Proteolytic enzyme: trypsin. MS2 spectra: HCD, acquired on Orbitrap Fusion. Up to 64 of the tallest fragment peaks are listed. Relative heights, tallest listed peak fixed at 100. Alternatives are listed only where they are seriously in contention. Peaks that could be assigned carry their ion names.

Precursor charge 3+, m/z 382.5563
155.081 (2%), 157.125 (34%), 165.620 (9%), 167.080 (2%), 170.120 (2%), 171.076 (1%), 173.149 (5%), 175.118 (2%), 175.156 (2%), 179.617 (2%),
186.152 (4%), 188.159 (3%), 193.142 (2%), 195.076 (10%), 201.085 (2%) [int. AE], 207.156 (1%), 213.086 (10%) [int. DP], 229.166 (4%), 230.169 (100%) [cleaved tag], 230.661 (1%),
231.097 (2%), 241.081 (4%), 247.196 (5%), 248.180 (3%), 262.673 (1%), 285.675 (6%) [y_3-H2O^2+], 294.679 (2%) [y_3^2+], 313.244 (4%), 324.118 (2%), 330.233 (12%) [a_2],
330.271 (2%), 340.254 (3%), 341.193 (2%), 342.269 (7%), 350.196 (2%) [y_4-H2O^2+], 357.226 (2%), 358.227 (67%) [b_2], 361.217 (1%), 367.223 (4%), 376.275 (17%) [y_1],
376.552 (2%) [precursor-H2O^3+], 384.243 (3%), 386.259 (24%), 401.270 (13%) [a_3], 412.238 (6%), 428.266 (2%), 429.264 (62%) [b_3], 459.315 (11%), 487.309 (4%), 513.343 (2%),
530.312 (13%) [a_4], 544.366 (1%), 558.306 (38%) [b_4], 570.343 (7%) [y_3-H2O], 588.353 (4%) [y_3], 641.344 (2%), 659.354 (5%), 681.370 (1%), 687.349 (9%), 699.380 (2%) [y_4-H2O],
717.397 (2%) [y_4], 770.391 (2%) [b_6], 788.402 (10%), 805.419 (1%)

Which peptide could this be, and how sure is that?
1) (+229.16)-AGAEDPK(+229.16) - fairly confident, 90%

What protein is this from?
Diencephalon/mesencephalon homeobox protein 1 (DMBX1, Q8NFW5), residues 205 to 211.